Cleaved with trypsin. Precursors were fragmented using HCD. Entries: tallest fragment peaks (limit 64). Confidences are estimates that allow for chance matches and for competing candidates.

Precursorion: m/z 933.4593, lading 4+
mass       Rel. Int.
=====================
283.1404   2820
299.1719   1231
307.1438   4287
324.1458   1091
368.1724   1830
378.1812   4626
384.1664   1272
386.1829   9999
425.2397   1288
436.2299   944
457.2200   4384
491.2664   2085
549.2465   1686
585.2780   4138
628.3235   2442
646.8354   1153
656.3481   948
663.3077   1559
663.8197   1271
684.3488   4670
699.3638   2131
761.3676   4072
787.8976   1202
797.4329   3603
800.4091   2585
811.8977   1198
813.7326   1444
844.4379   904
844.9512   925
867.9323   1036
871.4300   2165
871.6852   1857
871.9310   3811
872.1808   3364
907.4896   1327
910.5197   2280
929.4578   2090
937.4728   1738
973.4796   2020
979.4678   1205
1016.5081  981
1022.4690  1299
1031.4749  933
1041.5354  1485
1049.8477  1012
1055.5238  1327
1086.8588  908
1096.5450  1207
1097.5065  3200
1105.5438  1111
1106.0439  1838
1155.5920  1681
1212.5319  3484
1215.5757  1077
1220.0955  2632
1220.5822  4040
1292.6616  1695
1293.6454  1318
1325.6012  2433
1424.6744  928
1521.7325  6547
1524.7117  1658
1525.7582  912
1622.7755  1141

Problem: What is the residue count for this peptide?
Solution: The peptide has 33 residues.

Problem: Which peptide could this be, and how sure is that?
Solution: TFHAQVIIMNHPGQISNGYTPVLDC(+57.02)HTAHIAC(+57.02)K
Confidence: 0.99

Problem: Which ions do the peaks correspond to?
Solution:
283.1404	internal PGQ
299.1719	internal AQV
307.1438	y2
368.1724	b3-18
378.1812	y3
386.1829	b3
425.2397	internal PVLD
436.2299	internal HAQV
457.2200	b4
491.2664	y4
549.2465	y9^2+
585.2780	b5
628.3235	y5
646.8354	b11^2+
656.3481	a6
663.3077	y11^2+
684.3488	b6
699.3638	y6
761.3676	y13^2+
787.8976	b14^2+
797.4329	b7
800.4091	y7
811.8977	y14^2+
813.7326	y22^3+
844.4379	b15^2+
871.4300	y31^4+
871.6852	y31^4+ isotope
871.9310	y31^4+ 2nd isotope
872.1808	y31^4+ 3rd isotope
910.5197	b8
937.4728	y8
973.4796	b18^2+
1016.5081	y27^3+
1022.4690	y18^2+
1041.5354	b9
1096.5450	b20-18^2+
1097.5065	y9
1105.5438	b20^2+
1106.0439	b20^2+ isotope
1155.5920	b10
1212.5319	y10
1220.0955	y22^2+
1292.6616	b11
1325.6012	y11
1424.6744	y12
1521.7325	y13
1622.7755	y14